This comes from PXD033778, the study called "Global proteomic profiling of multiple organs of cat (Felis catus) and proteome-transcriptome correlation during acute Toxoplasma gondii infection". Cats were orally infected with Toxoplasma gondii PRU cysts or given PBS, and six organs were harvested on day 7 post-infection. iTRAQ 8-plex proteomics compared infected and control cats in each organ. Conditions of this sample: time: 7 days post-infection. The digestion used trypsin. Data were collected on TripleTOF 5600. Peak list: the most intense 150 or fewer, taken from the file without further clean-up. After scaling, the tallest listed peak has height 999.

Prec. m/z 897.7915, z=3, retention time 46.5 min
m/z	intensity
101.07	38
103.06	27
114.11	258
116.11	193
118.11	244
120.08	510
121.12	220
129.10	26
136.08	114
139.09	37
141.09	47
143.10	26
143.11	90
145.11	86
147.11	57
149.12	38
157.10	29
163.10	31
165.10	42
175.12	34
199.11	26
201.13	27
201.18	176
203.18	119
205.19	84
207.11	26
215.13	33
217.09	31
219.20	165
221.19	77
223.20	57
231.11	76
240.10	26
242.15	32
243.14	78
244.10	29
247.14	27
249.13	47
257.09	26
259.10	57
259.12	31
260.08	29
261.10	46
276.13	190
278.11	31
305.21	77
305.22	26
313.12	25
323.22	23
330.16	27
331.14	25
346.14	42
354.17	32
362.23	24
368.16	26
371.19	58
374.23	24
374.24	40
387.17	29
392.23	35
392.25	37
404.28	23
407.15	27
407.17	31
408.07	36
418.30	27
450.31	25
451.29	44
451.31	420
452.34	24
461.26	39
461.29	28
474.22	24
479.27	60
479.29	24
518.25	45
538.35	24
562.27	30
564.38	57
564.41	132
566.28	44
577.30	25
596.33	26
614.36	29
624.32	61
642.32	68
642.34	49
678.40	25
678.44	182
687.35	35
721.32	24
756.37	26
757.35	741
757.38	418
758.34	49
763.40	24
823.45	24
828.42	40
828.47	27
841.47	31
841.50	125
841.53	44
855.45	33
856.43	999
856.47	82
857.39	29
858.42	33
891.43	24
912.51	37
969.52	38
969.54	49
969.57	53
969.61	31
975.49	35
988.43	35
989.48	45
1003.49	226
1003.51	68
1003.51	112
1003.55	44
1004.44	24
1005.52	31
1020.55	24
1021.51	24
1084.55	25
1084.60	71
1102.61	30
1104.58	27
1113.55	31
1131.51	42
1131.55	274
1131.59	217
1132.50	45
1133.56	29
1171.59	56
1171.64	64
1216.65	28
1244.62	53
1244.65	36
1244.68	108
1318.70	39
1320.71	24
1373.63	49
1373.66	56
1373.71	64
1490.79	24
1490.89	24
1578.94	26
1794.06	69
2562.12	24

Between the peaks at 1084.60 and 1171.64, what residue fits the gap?
The distance between the peaks is 87.04, which fits the residue mass of serine (S), 87.03.

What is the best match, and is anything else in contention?
(itraq8)-SSYDVFQLEFSDGAYNIK(itraq8)
Probability correct: 99%

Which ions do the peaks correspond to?
114.11 -> reporter, 116.11 -> reporter, 118.11 -> reporter, 121.12 -> reporter, 136.08 -> imm. Y, 244.10 -> internal-DGA, 305.21 -> intact tag, 371.19 -> internal-QLE, 392.25 -> b1+, 451.29 -> a2+, 451.31 -> y1+, 461.26 -> b2-H2O+, 479.27 -> b2+, 564.41 -> y2+, 577.30 -> y8-H2O++, 614.36 -> a3+, 624.32 -> b3-H2O+, 642.34 -> b3+, 678.44 -> y3+, 757.38 -> b4+, 841.50 -> y4+, 856.43 -> b5+, 969.57 -> y6+, 1003.51 -> b6+, 1084.60 -> y7+, 1113.55 -> b7-H2O+, 1131.55 -> b7+, 1171.64 -> y8+, 1216.65 -> a8+, 1244.65 -> b8+, 1318.70 -> y9+, 1373.71 -> b9+

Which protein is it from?
Fascin (FSCN1, A0ABI7WIB7), residues 409 to 426.

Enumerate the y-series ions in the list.
y1, y2, y3, y4, y6, y7, y8 and y9.

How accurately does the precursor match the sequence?
Computed m/z 897.7969, giving -6.0 ppm error.

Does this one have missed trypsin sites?
No.